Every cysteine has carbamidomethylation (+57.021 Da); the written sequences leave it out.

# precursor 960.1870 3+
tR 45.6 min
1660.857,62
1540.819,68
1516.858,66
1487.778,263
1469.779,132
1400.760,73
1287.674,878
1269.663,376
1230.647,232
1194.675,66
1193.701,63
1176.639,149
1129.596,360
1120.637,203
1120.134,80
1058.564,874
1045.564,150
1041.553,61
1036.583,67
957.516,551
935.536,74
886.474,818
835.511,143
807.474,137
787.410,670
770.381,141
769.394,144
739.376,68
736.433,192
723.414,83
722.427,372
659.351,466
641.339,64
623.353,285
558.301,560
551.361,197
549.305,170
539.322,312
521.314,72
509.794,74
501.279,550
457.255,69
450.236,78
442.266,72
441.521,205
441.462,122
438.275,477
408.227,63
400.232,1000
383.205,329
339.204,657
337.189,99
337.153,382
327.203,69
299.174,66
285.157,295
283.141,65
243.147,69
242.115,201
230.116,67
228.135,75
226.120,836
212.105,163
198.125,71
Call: GVQPQLVLGGAAQTASLGTATAVQTGTPQR (0.99)
PTMs: none; Molecular formula: C122H208N38O42; Cleavages seen: 17 of 29; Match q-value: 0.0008; Precursor neutral mass: 2877.539 Da; Cleavage: one end was not made by the enzyme; Stretches of unproven order: G1-Q3, P4-L6, G9-A15, P28-R30
Annotation: 198.125 = internal QP-CO, 212.105 = internal QT-H2O, 226.120 = internal QP, 228.135 = internal VQ, 230.116 = internal QT, 285.157 = b3, 299.174 = internal AVQ, 327.203 = internal VLGG, 339.204 = internal PQL, 383.205 = y3-NH3, 400.232 = y3, 438.275 = internal PQLV, 501.279 = y4, 551.361 = internal PQLVL, 558.301 = y5, 623.353 = b6, 641.339 = y6-H2O, 659.351 = y6, 722.427 = b7, 769.394 = y7-H2O, 770.381 = y7-NH3, 787.410 = y7, 835.511 = b8, 886.474 = y8, 957.516 = y9, 1041.553 = y10-NH3, 1058.564 = y10, 1129.596 = y11, 1176.639 = y25-NH3++, 1230.647 = y12, 1269.663 = y13-H2O, 1287.674 = y13, 1400.760 = y14, 1469.779 = y15-H2O, 1487.778 = y15, 1540.819 = y16-H2O

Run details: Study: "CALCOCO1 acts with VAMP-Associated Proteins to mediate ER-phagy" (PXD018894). The sample was taken from Homo sapiens. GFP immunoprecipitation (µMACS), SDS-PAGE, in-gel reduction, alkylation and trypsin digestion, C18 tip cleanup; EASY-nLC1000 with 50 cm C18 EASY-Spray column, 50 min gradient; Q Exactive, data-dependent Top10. Conditions of this sample: strain: Flp-In T-REx HEK293; material: cell lysate; genotype: stable expression of EGFP-CALCOCO1; treatment: bait: EGFP-CALCOCO1; extract: GFP immunoprecipitate. Protein digestion was performed with trypsin. How were the spectra acquired? On Q Exactive, using HCD.